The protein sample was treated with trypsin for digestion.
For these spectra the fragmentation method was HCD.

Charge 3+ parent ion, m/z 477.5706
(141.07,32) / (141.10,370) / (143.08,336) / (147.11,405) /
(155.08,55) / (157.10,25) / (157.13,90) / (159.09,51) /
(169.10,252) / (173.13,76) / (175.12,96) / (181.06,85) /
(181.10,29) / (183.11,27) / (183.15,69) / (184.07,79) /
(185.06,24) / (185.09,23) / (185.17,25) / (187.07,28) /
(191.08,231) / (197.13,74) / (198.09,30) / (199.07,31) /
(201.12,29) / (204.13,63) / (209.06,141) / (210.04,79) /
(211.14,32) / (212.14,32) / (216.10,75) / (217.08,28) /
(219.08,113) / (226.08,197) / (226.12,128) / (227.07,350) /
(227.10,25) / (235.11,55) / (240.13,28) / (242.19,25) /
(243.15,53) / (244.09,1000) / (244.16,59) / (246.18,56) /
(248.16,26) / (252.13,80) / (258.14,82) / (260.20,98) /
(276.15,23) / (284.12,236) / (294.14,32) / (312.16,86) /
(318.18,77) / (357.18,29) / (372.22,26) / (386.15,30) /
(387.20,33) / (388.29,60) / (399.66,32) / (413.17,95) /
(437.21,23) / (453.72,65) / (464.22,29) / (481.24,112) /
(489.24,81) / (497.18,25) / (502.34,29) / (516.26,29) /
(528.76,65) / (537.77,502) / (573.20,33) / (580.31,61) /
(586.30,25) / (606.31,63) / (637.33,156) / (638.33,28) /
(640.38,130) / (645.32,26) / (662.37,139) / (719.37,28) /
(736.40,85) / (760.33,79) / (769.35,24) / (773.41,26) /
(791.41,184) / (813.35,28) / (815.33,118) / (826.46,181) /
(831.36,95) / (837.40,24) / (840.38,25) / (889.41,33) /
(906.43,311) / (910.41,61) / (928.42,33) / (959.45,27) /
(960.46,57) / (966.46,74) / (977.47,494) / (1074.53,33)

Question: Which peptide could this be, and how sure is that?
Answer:
#1 DQLPADEC[Carbamidomethyl]NKLK	near certain, 99%

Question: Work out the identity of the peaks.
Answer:
147.11 → y1
260.20 → y2
388.29 → y3
662.37 → y5
791.41 → y6
906.43 → y7
453.72 → y7++
977.47 → y8
489.24 → y8++
1074.53 → y9
537.77 → y9++
244.09 → b2
357.18 → b3
242.19 → y2-H2O
773.41 → y6-H2O
387.20 → y6-H2O++
889.41 → y7-NH3
959.45 → y8-H2O
528.76 → y9-H2O++
226.08 → b2-H2O
227.07 → b2-NH3
437.21 → b4-NH3
216.10 → a2
141.10 → int(PA-CO)
169.10 → int(PA)
183.15 → int(LP-CO)
187.07 → int(AD)
211.14 → int(LP)
243.15 → int(NK)
284.12 → int(PAD)
413.17 → int(PADE)
516.26 → int(C[Carbamidomethyl]NKL)
573.20 → int(PADEC[Carbamidomethyl])